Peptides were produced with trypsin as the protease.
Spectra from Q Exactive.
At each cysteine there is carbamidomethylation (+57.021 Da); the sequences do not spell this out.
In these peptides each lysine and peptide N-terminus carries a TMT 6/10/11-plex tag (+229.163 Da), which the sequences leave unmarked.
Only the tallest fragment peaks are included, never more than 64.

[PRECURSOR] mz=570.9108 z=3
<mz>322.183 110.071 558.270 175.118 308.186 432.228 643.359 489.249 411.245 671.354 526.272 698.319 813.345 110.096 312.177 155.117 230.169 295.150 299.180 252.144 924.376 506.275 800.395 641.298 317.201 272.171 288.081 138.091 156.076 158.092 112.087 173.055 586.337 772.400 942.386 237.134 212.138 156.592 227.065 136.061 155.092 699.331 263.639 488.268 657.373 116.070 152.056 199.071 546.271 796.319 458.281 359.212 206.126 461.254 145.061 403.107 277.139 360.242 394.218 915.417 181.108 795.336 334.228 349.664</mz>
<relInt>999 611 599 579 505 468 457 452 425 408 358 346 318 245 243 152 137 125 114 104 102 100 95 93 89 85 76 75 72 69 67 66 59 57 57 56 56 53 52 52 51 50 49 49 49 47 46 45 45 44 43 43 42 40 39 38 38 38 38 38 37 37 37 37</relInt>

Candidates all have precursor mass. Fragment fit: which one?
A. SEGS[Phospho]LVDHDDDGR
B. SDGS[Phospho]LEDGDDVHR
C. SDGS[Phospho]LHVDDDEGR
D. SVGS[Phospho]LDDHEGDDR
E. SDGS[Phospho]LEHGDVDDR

B, SDGS[Phospho]LEDGDDVHR. Matched b and y ions by option: 2 for A, 15 for B, 5 for C, 2 for D and 6 for E.

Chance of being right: 99%
Assigned peaks:
110.071,H immonium
558.270,b4-H3PO4
175.118,y1
432.228,b2
489.249,b3
411.245,y3
671.354,b5-H3PO4
526.272,y4
698.319,y6
813.345,y7
312.177,y2
230.169,whole tag
295.150,y2-NH3
924.376,y8-H2O
800.395,b6-H3PO4
641.298,y5
317.201,b1
288.081,internal-DGD
158.092,y1-NH3
112.087,R-NH3 immonium
173.055,internal-DG
942.386,y8
237.134,internal-VH
156.592,y2^2
263.639,y4^2
796.319,y7-NH3
206.126,y3^2
461.254,a3
145.061,internal-DG-CO
403.107,internal-DGDD
394.218,y3-NH3
915.417,b7-H3PO4
795.336,y7-H2O
349.664,y6^2